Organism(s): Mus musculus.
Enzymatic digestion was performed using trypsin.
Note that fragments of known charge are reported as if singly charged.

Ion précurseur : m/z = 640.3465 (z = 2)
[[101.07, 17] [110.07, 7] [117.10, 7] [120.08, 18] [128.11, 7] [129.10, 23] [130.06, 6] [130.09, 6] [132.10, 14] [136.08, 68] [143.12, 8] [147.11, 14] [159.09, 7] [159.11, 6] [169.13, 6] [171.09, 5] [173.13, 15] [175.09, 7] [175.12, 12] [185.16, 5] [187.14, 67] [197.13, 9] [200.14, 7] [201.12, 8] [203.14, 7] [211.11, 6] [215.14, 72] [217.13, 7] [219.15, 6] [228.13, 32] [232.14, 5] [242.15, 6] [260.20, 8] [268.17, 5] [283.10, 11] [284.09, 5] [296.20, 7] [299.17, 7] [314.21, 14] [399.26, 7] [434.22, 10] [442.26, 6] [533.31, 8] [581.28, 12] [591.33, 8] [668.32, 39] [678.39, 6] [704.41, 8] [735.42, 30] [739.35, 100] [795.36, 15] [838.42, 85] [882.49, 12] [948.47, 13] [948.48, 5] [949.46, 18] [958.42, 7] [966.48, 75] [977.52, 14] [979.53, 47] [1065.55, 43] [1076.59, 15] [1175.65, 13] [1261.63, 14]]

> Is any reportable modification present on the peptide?
No, there is none to report.

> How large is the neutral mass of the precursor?
1278.678 Da. Working: subtract the proton mass 1.00728 from the m/z, then multiply by 2.

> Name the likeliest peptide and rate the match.
TLVQVASFAMGR
Assignment confidence: 0.99
Other possibilities: none

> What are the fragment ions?
ion	m/z
Imm-Q	101.07
Imm-F	120.08
y(1)	175.12
a(2)	187.14
b(2)-H2O	197.13
int. VQ-CO	200.14
b(2)	215.14
int. VQ	228.13
y(2)	232.14
b(3)-H2O	296.20
int. QVA	299.17
b(3)	314.21
y(4)	434.22
b(4)	442.26
y(5)	581.28
y(6)	668.32
y(7)	739.35
y(8)	838.42
y(9)-H2O	948.47
y(9)-NH3	949.46
y(9)	966.48
y(10)	1065.55

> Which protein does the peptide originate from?
Cholesterol side-chain cleavage enzyme, mitochondrial (Cyp11a1, Q9QZ82), residues 409 to 420.